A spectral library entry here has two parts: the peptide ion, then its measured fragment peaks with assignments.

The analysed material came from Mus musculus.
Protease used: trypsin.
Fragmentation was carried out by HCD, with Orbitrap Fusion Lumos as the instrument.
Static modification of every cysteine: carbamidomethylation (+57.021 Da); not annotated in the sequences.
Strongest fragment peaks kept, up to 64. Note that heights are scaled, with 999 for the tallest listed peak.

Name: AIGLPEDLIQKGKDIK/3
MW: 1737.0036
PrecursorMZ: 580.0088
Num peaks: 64
120.080 25
129.102 57 y1-H2O
130.086 31 y1-NH3
143.118 69 internal IG-CO
147.113 84 y1
157.133 454 a2
171.113 29 internal IG
185.128 167 b2
199.108 42 internal PE-CO
227.103 55 internal PE
242.150 267 b3
254.150 20
260.197 197 y2
272.162 25 y5-NH3 2+
287.136 26
327.240 80 a4
342.131 145 internal PED
355.236 22 b4
375.225 32 y3
388.211 50
427.220 47
455.216 105 internal LPED
461.936 25
491.795 23
540.298 35
542.329 22 y5-H2O
560.343 86 y5
562.803 58
568.301 45 internal PEDLI
570.800 38
605.348 31
619.345 79
625.327 22
643.872 43 y11 2+
670.399 38
678.357 38
683.392 79 y12-H2O 2+
688.437 77 y6
692.399 999 y12 2+
696.359 25 b7
730.456 26
748.939 30 y13 2+
775.411 142
777.450 293 y14 2+
783.474 32
798.485 25 y7-H2O
799.471 53 y7-NH3
800.486 33
801.491 63
816.495 96 y7
824.451 22
871.522 24
872.530 79
898.501 20
929.579 105 y8
1009.560 27
1042.661 60 y9
1106.579 24
1124.594 141
1157.688 93 y10
1237.677 52
1286.726 48 y11
1294.695 40
1383.777 60 y12
Confidence in the match: 99%

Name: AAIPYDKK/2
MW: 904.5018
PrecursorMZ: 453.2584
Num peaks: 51
129.102 209 y1-H2O
130.086 23 y1-NH3
136.075 19 imm Y
143.081 127 b2
147.112 61 y1
157.133 33
175.118 11
183.150 13 internal IP-CO
199.180 10
209.093 11
211.144 46 internal IP
226.118 83
233.128 132 internal PY-CO
240.121 10
244.129 129 internal DK
256.165 33 b3
257.197 42 y2-H2O
258.182 16 y2-NH3
261.123 81 internal PY
262.139 18
267.110 21
268.112 23
275.208 252 y2
304.166 12
316.674 33 y5-H2O 2+
325.679 188 y5 2+
335.151 14
372.226 22 y3-H2O
376.151 303 internal PYD
382.220 14 y6 2+
389.184 19
390.235 142 y3
407.194 46 internal YDK
417.181 15
425.207 15
435.202 11
486.237 17
489.237 19 internal IPYD
504.246 179 internal PYDK
522.256 91
535.286 22 y4-H2O
553.298 152 y4
563.286 15
614.330 11
617.333 14
632.341 71 y5-H2O
650.350 999 y5
679.338 12
745.427 15 y6-H2O
763.432 69 y6
834.469 15 y7
Confidence in the match: 99%